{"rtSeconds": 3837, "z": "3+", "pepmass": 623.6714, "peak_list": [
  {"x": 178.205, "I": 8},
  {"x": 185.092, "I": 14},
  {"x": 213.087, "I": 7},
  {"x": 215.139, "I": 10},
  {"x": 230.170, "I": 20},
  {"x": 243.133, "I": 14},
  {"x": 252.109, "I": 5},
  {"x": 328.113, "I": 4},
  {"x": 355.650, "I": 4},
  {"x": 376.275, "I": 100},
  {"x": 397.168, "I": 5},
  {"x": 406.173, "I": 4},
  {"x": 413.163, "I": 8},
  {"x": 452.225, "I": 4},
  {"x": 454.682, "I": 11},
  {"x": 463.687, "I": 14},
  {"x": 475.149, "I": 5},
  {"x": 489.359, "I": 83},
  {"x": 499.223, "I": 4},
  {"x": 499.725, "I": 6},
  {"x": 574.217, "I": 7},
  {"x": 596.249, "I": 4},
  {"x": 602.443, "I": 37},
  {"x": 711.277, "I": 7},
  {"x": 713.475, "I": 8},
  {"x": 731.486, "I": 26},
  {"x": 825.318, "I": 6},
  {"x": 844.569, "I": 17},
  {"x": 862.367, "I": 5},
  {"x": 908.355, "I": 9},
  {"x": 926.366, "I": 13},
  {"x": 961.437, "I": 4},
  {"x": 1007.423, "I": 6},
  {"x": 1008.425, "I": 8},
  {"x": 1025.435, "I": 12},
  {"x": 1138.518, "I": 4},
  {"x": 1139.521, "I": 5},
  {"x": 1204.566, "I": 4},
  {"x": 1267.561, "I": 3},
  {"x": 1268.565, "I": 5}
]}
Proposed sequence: DPDM[+15.9949]VHNTVLELIK[+229.1629], 99%
Error: +0.4 ppm
Explained intensity: 92%
From protein: 2,4-dienoyl-CoA reductase [(3E)-enoyl-CoA-producing], mitochondrial (Decr1, Q9CQ62)
Protein positions: 120-133
Peak annotations:
ion	m/z
y_1	376.275
y_2	489.359
y_3	602.443
y_4	731.486
y_5	844.569
b_2	213.087
b_3	328.113
b_4	475.149
b_5	574.217
b_6	711.277
b_7	825.318
b_7++	413.163
b_8	926.366
b_8++	463.687
b_9	1025.435
b_10	1138.518
b_11	1267.561
y_4-H2O	713.475
b_8-CH4SO	862.367
b_8-H2O	908.355
b_8-H2O++	454.682
b_9-CH4SO	961.437
b_9-H2O	1007.423
a_2	185.092
internal LE-CO	215.139
internal LE	243.133
internal HN	252.109
internal VHNT	452.225
internal PDM[+15.9949]VH	596.249
intact tag	230.170
b_10 isotope	1139.521
b_11 isotope	1268.565

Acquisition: organism=Mus musculus. The sample: run type: fraction series; material: liver; genotype: Hlcs floxed; time: 24 h fasted; tmt mix: eGFP-injected control and iCre-injected Hlcs liver knockout; fraction: 14. The protein sample was treated with trypsin for digestion. Fragmentation by HCD; spectra measured on Orbitrap Fusion Lumos.